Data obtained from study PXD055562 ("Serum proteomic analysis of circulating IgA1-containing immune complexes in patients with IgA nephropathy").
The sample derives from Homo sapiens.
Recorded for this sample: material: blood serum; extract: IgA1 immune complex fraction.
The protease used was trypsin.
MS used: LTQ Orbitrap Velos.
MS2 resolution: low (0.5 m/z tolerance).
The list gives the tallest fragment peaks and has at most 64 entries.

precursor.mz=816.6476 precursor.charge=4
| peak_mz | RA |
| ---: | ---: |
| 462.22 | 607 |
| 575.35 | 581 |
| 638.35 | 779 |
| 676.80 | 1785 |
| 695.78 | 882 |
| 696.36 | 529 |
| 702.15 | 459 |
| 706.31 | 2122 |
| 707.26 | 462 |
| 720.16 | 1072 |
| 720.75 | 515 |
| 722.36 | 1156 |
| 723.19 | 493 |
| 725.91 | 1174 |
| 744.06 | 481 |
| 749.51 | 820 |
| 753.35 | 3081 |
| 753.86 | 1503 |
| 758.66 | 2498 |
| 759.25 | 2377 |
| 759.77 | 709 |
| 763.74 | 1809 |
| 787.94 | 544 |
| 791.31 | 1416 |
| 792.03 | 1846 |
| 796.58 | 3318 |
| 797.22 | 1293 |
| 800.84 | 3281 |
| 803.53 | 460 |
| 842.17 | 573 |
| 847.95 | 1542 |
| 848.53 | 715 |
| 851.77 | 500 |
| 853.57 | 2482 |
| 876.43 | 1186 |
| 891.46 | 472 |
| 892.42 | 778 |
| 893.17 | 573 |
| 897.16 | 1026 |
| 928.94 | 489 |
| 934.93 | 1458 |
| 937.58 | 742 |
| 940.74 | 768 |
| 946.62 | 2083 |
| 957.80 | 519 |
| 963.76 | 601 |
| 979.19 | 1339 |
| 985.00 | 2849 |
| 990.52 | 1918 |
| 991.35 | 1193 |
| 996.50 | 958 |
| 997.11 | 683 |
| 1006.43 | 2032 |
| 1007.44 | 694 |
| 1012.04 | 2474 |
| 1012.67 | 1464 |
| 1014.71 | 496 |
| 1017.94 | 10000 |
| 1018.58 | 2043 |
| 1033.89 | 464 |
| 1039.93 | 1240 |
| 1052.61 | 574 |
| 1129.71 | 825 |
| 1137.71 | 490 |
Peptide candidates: {"VLVDHFGYTKDDKHEQDM(+15.99)VNGIMLSVEK": 0.60, "VLVDHFGYTKDDKHEQDMVNGIM(+15.99)LSVEK": 0.35}
Localization is not certain.
Protein: Apolipoprotein B-100 (APOB, P04114)
Location: 733-760
Taxon: Homo sapiens
Observed mass: 3262.561 Da
Matched peaks (top candidate): 462.22: y4 | 575.35: y5 | 676.80: b17^3 or y12^2 | 695.78: b12^2 | 706.31: y6 | 707.26: y6 isotope | 725.91: b18^3 | 853.57: b22^3 | 876.43: y8 | 934.93: b24^3 | 937.58: y16^2 | 946.62: y24^3 | 985.00: y25^3 | 990.52: y9 | 991.35: y9 isotope | 1017.94: y26^3 | 1039.93: b27^3 | 1052.61: y18^2 | 1137.71: b19^2